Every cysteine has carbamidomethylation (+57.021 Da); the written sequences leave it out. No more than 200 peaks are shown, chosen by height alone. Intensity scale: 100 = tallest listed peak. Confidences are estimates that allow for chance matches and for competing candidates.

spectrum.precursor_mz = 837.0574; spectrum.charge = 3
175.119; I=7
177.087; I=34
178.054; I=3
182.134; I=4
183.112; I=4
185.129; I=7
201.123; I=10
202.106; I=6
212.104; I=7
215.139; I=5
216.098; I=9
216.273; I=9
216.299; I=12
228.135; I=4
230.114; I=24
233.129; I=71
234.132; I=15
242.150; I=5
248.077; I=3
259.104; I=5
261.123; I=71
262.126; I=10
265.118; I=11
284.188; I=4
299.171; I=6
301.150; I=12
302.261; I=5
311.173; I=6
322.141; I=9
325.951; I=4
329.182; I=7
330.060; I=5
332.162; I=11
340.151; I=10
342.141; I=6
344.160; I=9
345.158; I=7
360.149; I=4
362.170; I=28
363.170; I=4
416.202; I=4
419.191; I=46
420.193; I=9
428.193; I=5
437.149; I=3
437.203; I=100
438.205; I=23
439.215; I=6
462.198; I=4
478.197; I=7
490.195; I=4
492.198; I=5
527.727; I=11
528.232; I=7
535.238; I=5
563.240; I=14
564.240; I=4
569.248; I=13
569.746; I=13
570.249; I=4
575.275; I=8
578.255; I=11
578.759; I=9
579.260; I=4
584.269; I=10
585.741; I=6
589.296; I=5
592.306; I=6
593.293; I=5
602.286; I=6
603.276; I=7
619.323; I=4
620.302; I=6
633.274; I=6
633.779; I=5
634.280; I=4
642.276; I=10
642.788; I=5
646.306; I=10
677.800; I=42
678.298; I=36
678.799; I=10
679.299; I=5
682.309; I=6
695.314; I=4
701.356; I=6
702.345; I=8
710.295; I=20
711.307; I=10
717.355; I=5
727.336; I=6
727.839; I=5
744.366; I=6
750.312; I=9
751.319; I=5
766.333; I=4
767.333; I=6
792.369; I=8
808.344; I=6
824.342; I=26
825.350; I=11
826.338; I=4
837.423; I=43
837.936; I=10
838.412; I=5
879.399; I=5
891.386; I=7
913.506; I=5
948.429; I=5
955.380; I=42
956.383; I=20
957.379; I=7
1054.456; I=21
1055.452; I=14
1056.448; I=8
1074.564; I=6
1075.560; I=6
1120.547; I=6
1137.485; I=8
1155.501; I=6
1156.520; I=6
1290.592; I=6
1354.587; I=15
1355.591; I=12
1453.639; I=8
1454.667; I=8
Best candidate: LAM[Oxidation]CAFGGMVTQAVLTNSGFPYTG
Reliability: 0.99
Chemical formula: C110H169N27O34S3
Mass error: +0.6 ppm
Matched intensity: 44%
Cleavages seen: 16 of 23
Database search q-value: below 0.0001
Protein match: Light harvesting complex protein (LHCP34, D7FWB9)
Peak assignments:
ion	m/z
y_2	177.087
b_2	185.129
internal-NSG	259.104
internal-QAV	299.171
internal-TQA	301.150
internal-VTQ-H2O	311.173
y_3-H2O	322.141
internal-VTQ	329.182
b_3	332.162
y_3	340.151
internal-PYT-H2O	344.160
internal-GGMV	345.158
internal-TNSG	360.149
internal-PYT	362.170
y_4-H2O	419.191
y_4-H2O 13C	420.193
b_4-CH4SO	428.193
y_4	437.203
y_4 13C	438.205
b_4	492.198
a_5	535.238
b_5	563.240
b_5 13C	564.240
y_5	584.269
a_6	682.309
b_6	710.295
b_7	767.333
b_8	824.342
b_8 13C	825.350
b_9-CH4SO	891.386
b_9	955.380
b_9 13C	956.383
b_9 13C2	957.379
b_10	1054.456
b_10 13C	1055.452
b_10 13C2	1056.448
b_11-H2O	1137.485
b_11	1155.501
b_13-CH4SO	1290.592
b_13	1354.587
b_13 13C	1355.591
b_14	1453.639

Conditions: Source organism: Ectocarpus siliculosus. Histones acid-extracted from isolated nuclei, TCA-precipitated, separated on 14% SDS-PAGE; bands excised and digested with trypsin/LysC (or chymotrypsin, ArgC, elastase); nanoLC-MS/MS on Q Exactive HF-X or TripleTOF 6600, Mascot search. Conditions of this sample: strain: Ec32; material: histones from isolated nuclei; extract: acid-extracted histones, SDS-PAGE gel band, protease digest. The protein sample was treated with trypsin for digestion. The mass spectrometer used was Q Exactive HF-X, with HCD as the fragmentation method.